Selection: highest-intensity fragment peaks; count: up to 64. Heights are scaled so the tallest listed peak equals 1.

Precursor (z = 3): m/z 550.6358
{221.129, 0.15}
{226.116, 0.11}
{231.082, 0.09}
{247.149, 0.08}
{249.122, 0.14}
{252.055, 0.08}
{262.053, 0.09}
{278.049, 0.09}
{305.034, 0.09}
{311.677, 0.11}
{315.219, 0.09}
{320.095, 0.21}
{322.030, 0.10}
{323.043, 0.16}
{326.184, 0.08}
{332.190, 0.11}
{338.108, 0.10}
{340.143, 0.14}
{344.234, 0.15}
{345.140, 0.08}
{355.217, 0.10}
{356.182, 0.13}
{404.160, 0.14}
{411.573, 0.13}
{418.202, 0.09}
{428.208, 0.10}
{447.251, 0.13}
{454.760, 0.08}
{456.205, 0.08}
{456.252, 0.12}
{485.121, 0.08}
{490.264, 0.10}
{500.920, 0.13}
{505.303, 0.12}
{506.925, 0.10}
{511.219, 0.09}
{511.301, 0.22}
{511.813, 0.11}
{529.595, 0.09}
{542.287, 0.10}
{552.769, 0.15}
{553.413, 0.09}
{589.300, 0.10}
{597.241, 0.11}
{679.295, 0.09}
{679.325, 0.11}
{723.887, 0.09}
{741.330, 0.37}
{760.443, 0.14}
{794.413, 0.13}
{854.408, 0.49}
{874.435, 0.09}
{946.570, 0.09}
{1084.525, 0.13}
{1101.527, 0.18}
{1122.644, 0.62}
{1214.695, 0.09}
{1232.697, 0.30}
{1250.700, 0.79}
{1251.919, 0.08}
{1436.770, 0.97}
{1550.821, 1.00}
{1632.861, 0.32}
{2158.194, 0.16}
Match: VNWQTLFMVSLRR, probability 0.95
Modifications: none; Molecular formula: C75H120N22O18S; Protein match: Cytochrome B pre-mRNA-processing protein 2 (CBP2, P03874); Residues the ladder does not order: F7-R13
Assigned peaks:
454.760 → y7++
490.264 → int(QTLF)
511.301 → y8++
1122.644 → y9
1232.697 → y10-H2O
1250.700 → y10
1436.770 → y11
1550.821 → y12

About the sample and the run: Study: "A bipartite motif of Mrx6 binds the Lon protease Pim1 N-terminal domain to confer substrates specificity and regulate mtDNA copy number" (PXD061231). Origin (species): Saccharomyces cerevisiae. Sample conditions: material: mitochondria. The proteins had been digested by trypsin. Spectrometer: impact II. Note that fragments of known charge are reported as if singly charged.